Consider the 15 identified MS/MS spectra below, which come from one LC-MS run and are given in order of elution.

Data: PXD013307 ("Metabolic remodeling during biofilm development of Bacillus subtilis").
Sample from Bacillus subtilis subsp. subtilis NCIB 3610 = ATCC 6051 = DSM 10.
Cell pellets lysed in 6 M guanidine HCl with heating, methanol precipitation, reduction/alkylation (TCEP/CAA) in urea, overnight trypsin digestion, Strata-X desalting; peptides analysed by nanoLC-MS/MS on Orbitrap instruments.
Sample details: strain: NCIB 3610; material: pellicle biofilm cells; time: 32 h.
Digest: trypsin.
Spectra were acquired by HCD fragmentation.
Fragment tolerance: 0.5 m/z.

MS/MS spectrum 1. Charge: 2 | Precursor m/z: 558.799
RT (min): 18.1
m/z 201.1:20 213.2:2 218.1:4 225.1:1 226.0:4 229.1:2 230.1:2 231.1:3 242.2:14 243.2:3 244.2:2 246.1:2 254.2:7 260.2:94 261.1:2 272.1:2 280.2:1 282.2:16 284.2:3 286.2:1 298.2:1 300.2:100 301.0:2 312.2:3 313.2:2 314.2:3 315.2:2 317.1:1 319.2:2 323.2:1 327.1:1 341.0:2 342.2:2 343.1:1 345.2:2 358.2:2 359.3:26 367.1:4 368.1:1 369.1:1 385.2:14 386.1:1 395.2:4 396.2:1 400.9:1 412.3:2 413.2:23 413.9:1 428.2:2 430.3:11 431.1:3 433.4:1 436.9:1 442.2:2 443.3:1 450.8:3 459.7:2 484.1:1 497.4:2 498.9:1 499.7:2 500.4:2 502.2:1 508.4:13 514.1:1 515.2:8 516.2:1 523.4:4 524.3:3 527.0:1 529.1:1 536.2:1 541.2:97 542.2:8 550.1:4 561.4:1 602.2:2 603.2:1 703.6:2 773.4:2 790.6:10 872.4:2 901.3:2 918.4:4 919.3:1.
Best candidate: TPQSTSPVTAK, 0.90
Fragment assignments:
y(2)	218.1
y(3)	319.2
y(8)	790.6
y(9)	918.4
y(10)²⁺	508.4
b(6)	602.2
y(2)-NH3	201.1
b(6) 13C	603.2
y(9) 13C	919.3

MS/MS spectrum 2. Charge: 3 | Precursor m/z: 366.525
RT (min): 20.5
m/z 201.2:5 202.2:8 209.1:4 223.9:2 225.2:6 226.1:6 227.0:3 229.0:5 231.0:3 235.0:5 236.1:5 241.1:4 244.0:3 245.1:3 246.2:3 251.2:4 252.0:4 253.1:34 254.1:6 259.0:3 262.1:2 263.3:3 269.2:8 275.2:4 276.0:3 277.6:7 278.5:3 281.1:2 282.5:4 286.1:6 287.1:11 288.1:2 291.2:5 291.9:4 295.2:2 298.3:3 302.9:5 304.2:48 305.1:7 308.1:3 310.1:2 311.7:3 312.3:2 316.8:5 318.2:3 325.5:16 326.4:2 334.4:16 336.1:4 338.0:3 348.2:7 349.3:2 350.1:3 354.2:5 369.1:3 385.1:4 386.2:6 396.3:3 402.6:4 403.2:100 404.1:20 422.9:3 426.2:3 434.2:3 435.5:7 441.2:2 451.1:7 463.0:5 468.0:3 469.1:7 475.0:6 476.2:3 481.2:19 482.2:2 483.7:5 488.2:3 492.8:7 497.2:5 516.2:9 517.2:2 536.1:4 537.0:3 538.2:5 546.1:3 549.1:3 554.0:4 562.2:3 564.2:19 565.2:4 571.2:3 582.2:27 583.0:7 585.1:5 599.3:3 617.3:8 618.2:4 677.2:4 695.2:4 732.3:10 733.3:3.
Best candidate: LDHDTIVER, 0.99
Fragment assignments:
y(2)	304.2
y(3)	403.2
y(4)	516.2
y(5)	617.3
y(6)	732.3
b(2)	229.0
b(4)	481.2
b(5)	582.2
b(6)	695.2
y(2)-NH3	287.1
b(5)-H2O	564.2
y(3) 13C	404.1
b(4) 13C	482.2
y(4) 13C	517.2
b(5)-H2O 13C	565.2
b(5) 13C	583.0
y(5) 13C	618.2
y(6) 13C	733.3

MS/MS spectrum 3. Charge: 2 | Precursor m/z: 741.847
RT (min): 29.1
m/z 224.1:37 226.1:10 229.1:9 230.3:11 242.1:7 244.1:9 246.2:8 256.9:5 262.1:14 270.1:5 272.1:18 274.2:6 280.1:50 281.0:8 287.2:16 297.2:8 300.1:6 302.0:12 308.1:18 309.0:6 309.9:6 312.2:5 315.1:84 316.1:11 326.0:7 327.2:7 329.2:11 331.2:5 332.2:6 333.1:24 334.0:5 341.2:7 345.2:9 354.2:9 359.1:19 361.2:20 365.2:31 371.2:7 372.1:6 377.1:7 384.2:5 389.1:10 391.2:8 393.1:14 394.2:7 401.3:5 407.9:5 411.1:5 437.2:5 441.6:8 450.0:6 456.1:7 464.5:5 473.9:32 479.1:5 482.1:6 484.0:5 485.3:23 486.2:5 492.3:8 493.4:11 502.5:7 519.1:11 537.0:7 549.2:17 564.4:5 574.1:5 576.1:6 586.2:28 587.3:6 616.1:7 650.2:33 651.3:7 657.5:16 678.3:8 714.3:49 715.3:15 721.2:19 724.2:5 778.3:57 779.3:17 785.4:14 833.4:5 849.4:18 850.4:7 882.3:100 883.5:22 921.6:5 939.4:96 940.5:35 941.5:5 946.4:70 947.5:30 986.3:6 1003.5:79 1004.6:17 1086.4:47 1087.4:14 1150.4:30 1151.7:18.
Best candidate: ATC(cam)FGPAGATGVM(ox)AR, 0.99
Fragment assignments:
y(2)	246.2
y(3)	393.1
y(4)	492.3
y(5)	549.2
y(6)	650.2
y(7)	721.2
y(7)²⁺	361.2
y(8)	778.3
y(9)	849.4
y(10)	946.4
y(10)²⁺	473.9
y(11)	1003.5
y(12)	1150.4
b(3)	333.1
b(9)	833.4
y(2)-NH3	229.1
y(11)-H2O²⁺	493.4
b(3)-H2O	315.1
b(5)-H2O	519.1
b(6)-H2O	616.1
y(6) 13C	651.3
y(8) 13C	779.3
y(9) 13C	850.4
y(10) 13C	947.5
y(11) 13C	1004.6

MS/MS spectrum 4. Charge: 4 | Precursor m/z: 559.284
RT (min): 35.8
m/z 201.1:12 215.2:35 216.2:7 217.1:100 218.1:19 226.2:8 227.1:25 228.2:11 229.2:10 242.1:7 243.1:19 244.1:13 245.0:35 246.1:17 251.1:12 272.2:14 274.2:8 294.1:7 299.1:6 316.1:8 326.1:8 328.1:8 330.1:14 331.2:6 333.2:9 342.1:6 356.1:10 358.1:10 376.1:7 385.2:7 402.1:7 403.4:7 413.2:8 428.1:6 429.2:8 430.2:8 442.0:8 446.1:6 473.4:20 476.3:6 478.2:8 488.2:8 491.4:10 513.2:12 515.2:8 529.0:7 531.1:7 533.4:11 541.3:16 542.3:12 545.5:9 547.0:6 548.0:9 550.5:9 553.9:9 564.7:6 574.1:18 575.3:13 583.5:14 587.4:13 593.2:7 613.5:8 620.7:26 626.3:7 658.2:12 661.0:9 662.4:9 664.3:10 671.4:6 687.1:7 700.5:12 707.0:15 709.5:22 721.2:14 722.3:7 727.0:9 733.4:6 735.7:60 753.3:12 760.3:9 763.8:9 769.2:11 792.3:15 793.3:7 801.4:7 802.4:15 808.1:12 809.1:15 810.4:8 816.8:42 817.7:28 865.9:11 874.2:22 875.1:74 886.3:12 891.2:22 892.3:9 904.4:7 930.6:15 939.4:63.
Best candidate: MIIEDYGGEVPRDRDELVK, 0.99
Fragment assignments:
y(4)	488.2
y(12)²⁺	707.0
y(13)²⁺	735.7
y(16)²⁺	939.4
b(2)	245.0
b(3)	358.1
a(2)	217.1
a(3)	330.1
y(14)²⁺ or b(14)²⁺	816.8

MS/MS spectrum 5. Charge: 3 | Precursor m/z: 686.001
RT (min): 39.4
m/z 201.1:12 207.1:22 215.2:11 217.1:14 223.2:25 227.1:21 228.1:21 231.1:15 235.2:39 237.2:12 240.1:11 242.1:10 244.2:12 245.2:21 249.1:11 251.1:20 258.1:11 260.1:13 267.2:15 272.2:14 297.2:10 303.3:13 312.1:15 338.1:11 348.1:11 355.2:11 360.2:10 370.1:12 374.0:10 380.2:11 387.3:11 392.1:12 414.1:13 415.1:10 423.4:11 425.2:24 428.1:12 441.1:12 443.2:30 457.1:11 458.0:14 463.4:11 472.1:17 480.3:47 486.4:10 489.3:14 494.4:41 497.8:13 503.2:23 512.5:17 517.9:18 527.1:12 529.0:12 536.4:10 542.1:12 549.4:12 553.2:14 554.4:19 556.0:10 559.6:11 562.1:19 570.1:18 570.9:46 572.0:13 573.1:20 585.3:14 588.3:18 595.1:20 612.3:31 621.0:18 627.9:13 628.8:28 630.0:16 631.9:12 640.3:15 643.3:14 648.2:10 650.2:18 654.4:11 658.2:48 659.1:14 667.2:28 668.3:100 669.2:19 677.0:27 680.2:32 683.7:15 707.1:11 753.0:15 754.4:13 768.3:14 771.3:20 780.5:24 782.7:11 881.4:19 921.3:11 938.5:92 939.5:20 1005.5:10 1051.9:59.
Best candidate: EDFEHLPHLGTLNQSYR, 0.99
Fragment assignments:
y(2)	338.1
y(3)	425.2
y(4)	553.2
y(6)	780.5
y(7)	881.4
y(8)	938.5
b(2)	245.2
b(3)	392.1
b(5)	658.2
b(6)	771.3
b(8)	1005.5
b(10)²⁺	588.3
b(2)-H2O	227.1
b(5)-H2O	640.3
b(8)-H2O²⁺	494.4
b(8)²⁺ or b(4)-H2O	503.2
y(11)²⁺ or y(16)³⁺	643.3
precursor-H2O³⁺	680.2
b(5) 13C	659.1
y(8) 13C	939.5

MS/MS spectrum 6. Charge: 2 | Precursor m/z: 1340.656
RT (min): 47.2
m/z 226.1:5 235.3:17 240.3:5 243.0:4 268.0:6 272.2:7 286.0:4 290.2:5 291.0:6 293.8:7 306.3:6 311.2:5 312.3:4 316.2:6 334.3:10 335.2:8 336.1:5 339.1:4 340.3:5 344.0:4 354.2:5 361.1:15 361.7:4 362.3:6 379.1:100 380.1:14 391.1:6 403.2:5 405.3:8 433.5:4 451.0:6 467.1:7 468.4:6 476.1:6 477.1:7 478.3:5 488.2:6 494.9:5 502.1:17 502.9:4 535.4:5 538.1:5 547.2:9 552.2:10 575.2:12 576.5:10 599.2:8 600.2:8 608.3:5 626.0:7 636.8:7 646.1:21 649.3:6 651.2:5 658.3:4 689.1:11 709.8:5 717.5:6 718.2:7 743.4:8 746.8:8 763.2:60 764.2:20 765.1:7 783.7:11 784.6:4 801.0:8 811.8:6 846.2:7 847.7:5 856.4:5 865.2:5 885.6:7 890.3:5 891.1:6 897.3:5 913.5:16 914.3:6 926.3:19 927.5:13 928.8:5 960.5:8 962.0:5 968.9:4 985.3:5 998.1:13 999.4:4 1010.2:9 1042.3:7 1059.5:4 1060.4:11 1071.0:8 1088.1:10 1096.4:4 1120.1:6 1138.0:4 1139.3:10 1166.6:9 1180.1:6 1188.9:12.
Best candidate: IQHPVAAENVFGM(ox)C(cam)IAYPNTYIR, 0.99
Fragment assignments:
y(4)	552.2
y(6)	763.2
y(7)	926.3
b(3)	379.1
b(4)	476.1
b(5)	575.2
b(6)	646.1
b(10)	1059.5
b(3)-H2O	361.1
a(5)	547.2
b(3) 13C	380.1
y(6) 13C	764.2
y(7) 13C	927.5

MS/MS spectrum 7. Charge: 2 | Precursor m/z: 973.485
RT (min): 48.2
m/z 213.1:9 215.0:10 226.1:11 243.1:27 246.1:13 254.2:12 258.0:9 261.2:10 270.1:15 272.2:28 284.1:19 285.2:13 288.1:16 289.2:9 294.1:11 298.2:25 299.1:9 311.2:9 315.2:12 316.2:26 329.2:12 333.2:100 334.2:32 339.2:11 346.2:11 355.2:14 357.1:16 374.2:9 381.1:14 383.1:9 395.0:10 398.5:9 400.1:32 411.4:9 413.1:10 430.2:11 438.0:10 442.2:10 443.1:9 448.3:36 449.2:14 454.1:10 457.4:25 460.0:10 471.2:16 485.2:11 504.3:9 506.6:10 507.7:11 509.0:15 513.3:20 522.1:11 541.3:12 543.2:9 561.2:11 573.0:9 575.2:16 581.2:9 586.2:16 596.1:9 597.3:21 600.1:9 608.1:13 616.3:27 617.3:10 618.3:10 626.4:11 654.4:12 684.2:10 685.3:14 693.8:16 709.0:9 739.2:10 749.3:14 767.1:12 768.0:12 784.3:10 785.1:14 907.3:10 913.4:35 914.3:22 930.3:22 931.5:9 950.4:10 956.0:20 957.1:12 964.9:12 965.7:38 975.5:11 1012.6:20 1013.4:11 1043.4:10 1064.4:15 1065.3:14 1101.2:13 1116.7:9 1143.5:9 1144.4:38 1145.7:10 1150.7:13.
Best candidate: RPFTNPAEVMNQLDWK, 0.99
Fragment assignments:
y(2)	333.2
y(3)	448.3
y(4)	561.2
b(2)	254.2
b(5)	616.3
b(7)	784.3
b(8)	913.4
b(9)	1012.6
b(10)	1143.5
b(3)-H2O	383.1
b(4)-NH3	485.2
a(2)	226.1
y(3) 13C	449.2
b(5) 13C	617.3
b(8) 13C	914.3
b(9) 13C	1013.4

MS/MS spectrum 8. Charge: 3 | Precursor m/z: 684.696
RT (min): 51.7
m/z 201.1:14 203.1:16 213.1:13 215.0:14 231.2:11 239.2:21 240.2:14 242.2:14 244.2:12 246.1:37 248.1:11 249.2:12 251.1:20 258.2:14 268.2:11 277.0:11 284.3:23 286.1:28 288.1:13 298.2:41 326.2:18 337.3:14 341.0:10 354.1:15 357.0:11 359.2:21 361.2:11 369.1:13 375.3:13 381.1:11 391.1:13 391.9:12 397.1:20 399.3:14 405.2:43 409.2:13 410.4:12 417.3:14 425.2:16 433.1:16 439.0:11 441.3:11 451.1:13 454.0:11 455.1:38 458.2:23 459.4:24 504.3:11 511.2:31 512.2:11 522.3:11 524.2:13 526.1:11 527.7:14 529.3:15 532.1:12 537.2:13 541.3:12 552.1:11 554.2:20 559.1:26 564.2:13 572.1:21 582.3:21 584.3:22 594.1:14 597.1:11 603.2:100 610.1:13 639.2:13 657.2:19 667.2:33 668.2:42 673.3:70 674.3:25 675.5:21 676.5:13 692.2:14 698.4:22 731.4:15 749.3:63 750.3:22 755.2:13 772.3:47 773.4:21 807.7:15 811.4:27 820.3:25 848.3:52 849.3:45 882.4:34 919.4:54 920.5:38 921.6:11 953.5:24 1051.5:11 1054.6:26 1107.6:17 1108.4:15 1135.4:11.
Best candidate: THPDLQGVPGMFVNTVALR, 0.99
Fragment assignments:
y(2)	288.1
y(3)	359.2
y(4)	458.2
y(6)	673.3
y(7)	772.3
y(8)	919.4
y(10)	1107.6
y(10)²⁺	554.2
y(11)²⁺	603.2
b(4)	451.1
b(5)	564.2
b(6)	692.2
b(7)	749.3
b(7)²⁺	375.3
b(8)	848.3
b(4)-H2O	433.1
y(6) 13C	674.3
b(7) 13C	750.3
y(7) 13C	773.4
y(8) 13C	920.5
y(10) 13C	1108.4

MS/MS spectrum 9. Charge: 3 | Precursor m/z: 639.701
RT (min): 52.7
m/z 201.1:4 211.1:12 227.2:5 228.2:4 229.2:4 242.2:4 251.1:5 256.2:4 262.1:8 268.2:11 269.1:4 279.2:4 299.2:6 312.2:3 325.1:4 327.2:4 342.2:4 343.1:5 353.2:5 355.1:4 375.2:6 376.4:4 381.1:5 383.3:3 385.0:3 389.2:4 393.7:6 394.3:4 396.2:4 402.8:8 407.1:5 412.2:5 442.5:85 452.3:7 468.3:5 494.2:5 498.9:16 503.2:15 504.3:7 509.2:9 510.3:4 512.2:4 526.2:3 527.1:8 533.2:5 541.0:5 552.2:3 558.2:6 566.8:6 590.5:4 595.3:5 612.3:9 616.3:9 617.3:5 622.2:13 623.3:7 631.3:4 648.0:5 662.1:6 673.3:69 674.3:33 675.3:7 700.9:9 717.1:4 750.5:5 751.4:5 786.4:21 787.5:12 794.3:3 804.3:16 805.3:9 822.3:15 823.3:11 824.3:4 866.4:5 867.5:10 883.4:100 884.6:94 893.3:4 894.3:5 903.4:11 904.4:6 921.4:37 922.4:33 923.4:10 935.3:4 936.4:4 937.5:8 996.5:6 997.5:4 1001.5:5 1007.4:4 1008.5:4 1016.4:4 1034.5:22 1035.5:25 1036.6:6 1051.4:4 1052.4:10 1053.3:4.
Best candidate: KLSGFDSSVLPIGIQLSR, 0.99
Fragment assignments:
y(2)	262.1
y(3)	375.2
y(4)	503.2
y(5)	616.3
y(6)	673.3
y(7)	786.4
y(8)	883.4
y(8)²⁺	442.5
y(9)	996.5
y(9)²⁺	498.9
b(2)	242.2
b(5)	533.2
b(8)	822.3
b(9)	921.4
b(10)	1034.5
b(8)-H2O	804.3
b(9)-H2O	903.4
b(10)-NH3²⁺ or b(10)-H2O²⁺	509.2
y(4) 13C	504.3
y(6) 13C	674.3
y(7) 13C	787.5
b(9)-H2O 13C	904.4
y(9) 13C	997.5

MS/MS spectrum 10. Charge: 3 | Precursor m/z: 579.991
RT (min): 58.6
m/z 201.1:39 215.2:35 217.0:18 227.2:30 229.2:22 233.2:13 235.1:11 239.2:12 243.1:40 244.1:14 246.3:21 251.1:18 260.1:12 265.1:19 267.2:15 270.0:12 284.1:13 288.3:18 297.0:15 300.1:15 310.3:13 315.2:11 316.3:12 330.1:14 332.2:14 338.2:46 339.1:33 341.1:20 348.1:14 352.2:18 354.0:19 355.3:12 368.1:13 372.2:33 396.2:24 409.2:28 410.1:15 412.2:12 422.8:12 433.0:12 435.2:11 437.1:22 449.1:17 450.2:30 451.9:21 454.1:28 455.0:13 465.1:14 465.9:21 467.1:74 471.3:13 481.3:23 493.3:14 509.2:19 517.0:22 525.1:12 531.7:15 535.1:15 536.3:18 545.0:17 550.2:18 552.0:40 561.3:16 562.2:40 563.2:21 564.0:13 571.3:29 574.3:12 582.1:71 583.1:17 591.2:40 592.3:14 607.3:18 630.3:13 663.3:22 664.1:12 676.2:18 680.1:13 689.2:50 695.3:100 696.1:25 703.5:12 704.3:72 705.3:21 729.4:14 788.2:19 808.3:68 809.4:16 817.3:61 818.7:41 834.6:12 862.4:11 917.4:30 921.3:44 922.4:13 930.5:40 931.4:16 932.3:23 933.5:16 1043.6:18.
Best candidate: IHPDQLLLLIDEYR, 0.99
Fragment assignments:
y(2)	338.2
y(3)	467.1
y(4)	582.1
y(5)	695.3
y(6)	808.3
y(7)	921.3
b(2)	251.1
b(3)	348.1
b(5)	591.2
b(6)	704.3
b(7)	817.3
b(7)²⁺	409.2
b(8)	930.5
b(8)²⁺	465.9
b(9)	1043.6
y(3)-H2O	449.1
b(3)-H2O	330.1
y(4) 13C	583.1
b(5) 13C	592.3
b(6) 13C	705.3
y(6) 13C	809.4
y(7) 13C	922.4
b(8) 13C	931.4

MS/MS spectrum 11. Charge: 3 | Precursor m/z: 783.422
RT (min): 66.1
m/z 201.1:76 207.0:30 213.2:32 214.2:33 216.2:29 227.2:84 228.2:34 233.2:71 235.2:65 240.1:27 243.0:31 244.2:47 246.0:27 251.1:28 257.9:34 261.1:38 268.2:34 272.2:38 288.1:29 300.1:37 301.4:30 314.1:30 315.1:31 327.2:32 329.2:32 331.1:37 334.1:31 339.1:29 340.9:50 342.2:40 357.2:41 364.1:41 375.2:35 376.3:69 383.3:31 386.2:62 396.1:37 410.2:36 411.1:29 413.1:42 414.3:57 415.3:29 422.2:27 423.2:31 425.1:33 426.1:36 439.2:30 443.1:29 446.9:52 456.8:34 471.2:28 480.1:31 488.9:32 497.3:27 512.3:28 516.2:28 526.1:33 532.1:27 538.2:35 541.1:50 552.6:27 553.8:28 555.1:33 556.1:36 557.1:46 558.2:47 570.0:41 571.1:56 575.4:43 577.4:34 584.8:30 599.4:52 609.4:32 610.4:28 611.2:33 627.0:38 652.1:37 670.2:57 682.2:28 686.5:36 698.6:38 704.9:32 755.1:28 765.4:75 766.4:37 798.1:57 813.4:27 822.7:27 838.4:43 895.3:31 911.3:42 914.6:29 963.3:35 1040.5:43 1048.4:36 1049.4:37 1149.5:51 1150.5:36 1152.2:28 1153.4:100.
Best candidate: LFDALIDIEQQVEYLSAKPR, 0.99
Fragment assignments:
y(2)	272.2
y(4)	471.2
y(5)	558.2
y(8)	963.3
y(14)²⁺	838.4
b(2)	261.1
a(5) or y(9)²⁺	532.1

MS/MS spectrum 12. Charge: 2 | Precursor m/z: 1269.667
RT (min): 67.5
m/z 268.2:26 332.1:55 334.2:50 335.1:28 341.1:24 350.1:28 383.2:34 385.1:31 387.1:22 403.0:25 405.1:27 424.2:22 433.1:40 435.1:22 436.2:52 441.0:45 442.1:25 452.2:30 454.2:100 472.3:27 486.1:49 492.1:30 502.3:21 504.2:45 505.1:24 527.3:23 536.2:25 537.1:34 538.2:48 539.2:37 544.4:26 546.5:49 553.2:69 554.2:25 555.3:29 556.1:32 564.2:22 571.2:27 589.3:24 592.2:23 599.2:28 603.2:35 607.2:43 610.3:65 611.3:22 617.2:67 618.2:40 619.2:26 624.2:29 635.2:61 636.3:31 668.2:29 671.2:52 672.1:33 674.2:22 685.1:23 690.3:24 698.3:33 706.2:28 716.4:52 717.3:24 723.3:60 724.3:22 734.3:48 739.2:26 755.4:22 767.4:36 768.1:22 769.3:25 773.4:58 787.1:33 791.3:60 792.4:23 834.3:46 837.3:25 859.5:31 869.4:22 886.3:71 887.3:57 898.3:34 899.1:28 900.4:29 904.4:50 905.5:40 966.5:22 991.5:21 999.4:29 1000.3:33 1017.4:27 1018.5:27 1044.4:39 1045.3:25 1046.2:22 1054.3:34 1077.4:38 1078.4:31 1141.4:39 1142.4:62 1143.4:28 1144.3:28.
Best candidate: YSVLTAVGLLPIAVSGVNIDDM(ox)M(ox)K, 0.99
Fragment assignments:
y(3)	441.0
y(4)	556.1
y(5)	671.2
y(7)	898.3
y(9)	1054.3
y(10)	1141.4
b(3)	350.1
b(5)	564.2
b(6)	635.2
b(7)	734.3
b(8)	791.3
b(9)	904.4
b(10)	1017.4
b(6)-H2O	617.2
a(4)	435.1
a(5)	536.2
b(6) 13C	636.3
b(8) 13C	792.4

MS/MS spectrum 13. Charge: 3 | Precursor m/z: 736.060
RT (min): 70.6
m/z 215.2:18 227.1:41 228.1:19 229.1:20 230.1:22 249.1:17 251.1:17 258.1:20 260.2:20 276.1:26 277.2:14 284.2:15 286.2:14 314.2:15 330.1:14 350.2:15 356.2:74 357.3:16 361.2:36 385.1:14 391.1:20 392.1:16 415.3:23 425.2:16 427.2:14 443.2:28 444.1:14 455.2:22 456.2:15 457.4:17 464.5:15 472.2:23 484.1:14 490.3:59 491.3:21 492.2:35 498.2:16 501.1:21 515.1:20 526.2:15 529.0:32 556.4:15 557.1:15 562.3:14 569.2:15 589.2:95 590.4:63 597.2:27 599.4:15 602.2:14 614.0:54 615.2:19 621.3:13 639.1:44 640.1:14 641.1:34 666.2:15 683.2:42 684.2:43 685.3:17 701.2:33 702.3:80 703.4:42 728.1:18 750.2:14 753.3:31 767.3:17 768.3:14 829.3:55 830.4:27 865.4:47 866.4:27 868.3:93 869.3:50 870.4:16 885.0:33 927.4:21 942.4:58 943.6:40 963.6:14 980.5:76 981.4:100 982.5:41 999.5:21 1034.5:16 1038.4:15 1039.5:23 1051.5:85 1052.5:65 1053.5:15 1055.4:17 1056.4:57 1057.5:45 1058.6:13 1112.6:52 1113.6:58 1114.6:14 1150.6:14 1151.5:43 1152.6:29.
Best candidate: IDTLRDDIIGLITQFTDEK, 0.99
Fragment assignments:
y(2)	276.1
y(3)	391.1
y(4)	492.2
y(5)	639.1
y(6)	767.3
y(7)	868.3
y(8)	981.4
y(10)	1151.5
b(3)	330.1
b(4)	443.2
b(7)	829.3
b(7)²⁺	415.3
b(8)	942.4
b(9)	1055.4
b(10)	1112.6
y(6)-NH3	750.2
b(4)-H2O	425.2
y(5) 13C	640.1
b(7) 13C	830.4
y(7) 13C	869.3
b(8) 13C	943.6
y(8) 13C	982.5
y(10) 13C	1152.6

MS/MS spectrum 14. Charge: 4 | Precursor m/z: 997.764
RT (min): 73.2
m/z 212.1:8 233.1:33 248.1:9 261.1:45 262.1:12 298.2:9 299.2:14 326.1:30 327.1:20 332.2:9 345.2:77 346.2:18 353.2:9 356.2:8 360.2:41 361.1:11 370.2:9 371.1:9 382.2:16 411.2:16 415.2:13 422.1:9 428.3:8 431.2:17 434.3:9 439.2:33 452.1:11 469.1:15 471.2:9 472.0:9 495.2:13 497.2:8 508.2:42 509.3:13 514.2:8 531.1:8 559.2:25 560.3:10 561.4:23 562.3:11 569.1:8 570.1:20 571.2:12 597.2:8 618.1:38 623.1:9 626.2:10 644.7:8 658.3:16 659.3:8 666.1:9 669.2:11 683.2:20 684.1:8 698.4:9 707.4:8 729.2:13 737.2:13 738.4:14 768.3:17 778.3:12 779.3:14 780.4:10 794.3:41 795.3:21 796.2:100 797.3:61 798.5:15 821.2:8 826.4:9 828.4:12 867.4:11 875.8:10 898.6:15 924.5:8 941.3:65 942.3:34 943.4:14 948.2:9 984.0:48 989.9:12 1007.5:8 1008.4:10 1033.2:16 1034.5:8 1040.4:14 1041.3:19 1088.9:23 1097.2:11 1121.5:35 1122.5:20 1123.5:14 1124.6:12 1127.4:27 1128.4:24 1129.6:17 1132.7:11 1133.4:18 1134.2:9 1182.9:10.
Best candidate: IGEDPNGIPNNLMPYVAQVAVGKLEQLSVFGNDYPTK, 0.99
Fragment assignments:
y(2)	248.1
y(3)	345.2
y(4)	508.2
y(6)	737.2
y(7)	794.3
y(8)	941.3
y(9)	1040.4
y(19)²⁺	1033.2
y(21)²⁺	1132.7
b(4)	415.2
b(6)	626.2
b(7)	683.2
b(8)	796.2
b(10)	1007.5
b(11)	1121.5
b(8)-H2O	778.3
b(8)-NH3	779.3
a(8)	768.3
y(16)²⁺ or b(17)²⁺	898.6
y(20)²⁺ or b(21)²⁺	1097.2
y(4) 13C	509.3
b(7) 13C	684.1
y(7) 13C	795.3
b(8) 13C	797.3
y(8) 13C	942.3
b(11) 13C	1122.5

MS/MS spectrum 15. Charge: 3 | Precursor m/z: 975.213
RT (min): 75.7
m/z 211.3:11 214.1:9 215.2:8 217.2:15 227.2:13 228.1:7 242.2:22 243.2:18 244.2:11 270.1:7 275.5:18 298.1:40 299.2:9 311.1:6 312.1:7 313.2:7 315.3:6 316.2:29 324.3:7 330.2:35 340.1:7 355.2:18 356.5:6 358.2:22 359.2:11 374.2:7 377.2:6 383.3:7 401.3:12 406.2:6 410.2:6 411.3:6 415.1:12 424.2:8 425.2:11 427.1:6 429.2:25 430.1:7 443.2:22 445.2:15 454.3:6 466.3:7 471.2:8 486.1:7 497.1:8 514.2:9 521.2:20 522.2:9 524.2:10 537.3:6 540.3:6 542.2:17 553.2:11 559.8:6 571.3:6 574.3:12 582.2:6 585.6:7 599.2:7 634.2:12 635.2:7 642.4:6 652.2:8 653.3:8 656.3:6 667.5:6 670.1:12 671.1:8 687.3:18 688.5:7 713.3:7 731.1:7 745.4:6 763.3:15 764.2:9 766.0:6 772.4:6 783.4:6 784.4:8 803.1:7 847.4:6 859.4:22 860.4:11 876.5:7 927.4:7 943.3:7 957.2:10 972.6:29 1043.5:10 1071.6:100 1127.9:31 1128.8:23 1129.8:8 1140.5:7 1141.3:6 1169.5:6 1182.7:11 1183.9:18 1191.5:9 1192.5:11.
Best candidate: VSELLQLPIFYLEYSGVLGDIEAVKK, 0.99
Fragment assignments:
y(3)	374.2
y(4)	445.2
y(5)	574.3
y(6)	687.3
y(8)	859.4
y(9)	972.6
y(10)	1071.6
y(20)²⁺	1127.9
y(21)²⁺	1191.5
b(3)	316.2
b(4)	429.2
b(5)	542.2
b(7)	783.4
b(10)	1140.5
y(7)-H2O	784.4
b(3)-H2O	298.1
b(5)-H2O	524.2
b(6)-NH3	653.3
b(4) 13C	430.1
y(6) 13C	688.5
y(8) 13C	860.4